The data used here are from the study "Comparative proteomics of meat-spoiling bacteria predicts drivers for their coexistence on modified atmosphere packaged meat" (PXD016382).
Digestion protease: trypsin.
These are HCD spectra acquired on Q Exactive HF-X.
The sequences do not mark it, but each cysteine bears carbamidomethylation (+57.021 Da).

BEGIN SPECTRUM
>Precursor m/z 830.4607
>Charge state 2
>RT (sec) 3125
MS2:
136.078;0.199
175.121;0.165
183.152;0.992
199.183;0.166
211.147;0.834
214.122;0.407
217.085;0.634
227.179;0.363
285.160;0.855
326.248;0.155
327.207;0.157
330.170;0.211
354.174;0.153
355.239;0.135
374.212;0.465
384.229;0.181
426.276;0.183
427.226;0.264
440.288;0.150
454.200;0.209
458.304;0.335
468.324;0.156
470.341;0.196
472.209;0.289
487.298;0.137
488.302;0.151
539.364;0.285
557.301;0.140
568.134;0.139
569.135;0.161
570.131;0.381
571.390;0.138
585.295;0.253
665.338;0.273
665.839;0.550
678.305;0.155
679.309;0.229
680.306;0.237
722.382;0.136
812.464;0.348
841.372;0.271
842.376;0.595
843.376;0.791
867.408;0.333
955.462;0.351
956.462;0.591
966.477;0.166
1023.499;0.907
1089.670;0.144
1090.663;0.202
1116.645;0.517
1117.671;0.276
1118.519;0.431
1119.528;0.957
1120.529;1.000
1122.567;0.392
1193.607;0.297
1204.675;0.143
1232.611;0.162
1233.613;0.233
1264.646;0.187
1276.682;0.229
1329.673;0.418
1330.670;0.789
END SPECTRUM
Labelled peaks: b3 at 285.16, y10 at 1116.65, b2 at 214.12, y11 at 1276.68, imm. Y at 136.08, y4 at 470.34, b4 at 384.23, y5 at 571.39
Suggested sequence: VNAVCPGYIDTPLIK
Reliability: 0.90
Runners-up: none found
Mods: only the fixed ones
Monoisotopic mass: 1658.8702 Da
Matched intensity: 12%
Cleavages seen: 6 of 14
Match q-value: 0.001
Neutral mass: 1658.907 Da
Order taken from the database: V1-N2, P6-D10, P12-K15
Probable second peptide in the scan: LLVAAAVGVSNDTFQR, 2+, precursor 830.97. Ions: y1 at 175.12, b2 at 227.18, b3 at 326.25, b5 at 468.32, b6 at 539.36, y7 at 867.41, y8 at 966.48, y9 at 1023.50, y10 at 1122.57, y11 at 1193.61, y12 at 1264.65